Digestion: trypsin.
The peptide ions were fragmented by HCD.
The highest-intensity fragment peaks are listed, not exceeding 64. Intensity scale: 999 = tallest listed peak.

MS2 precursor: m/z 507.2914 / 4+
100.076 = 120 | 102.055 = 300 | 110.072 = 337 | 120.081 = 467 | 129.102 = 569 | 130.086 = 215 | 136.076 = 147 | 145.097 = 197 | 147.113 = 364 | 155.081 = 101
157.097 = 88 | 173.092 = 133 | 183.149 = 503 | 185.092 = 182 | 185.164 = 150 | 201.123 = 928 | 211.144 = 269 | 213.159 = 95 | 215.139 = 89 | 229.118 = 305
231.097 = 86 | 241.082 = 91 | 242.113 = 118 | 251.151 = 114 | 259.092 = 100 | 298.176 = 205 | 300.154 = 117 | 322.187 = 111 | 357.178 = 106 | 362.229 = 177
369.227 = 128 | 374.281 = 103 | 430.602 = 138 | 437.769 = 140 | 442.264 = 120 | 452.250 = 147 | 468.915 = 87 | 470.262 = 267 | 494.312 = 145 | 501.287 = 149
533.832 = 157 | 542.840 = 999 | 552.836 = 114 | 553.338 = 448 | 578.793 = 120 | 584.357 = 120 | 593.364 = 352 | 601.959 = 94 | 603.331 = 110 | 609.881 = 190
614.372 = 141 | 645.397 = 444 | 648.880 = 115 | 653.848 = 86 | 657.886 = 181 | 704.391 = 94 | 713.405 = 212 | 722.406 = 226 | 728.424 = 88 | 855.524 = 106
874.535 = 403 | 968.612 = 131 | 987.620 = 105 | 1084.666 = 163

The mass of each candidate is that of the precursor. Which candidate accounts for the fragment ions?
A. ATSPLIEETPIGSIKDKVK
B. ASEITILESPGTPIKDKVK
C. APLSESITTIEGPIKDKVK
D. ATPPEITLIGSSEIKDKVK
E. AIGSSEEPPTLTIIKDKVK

The peptide is ATSPLIEETPIGSIKDKVK (A). Matched b and y ions: 14 for A, 3 for B, 3 for C, 3 for D and 2 for E.

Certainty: secure
Ion assignments:
  542.840 y10++
  129.102 y1-H2O
  874.535 y8
  147.113 y1
  593.364 y11++
  102.055 immonium E
  470.262 b5
  722.406 y13++
  130.086 y1-NH3
  713.405 y13-H2O++
  298.176 internal SPL
  145.097 a2
  657.886 y12++
  362.229 y10+++
  1084.666 y10
  533.832 y10-H2O++
  452.250 b5-H2O
  494.312 y9++
  437.769 y8++
  173.092 b2
  442.264 a5
  584.357 y11-H2O++
  242.113 b3-H2O
  648.880 y12-H2O++
  357.178 b4
  987.620 y9
  155.081 b2-H2O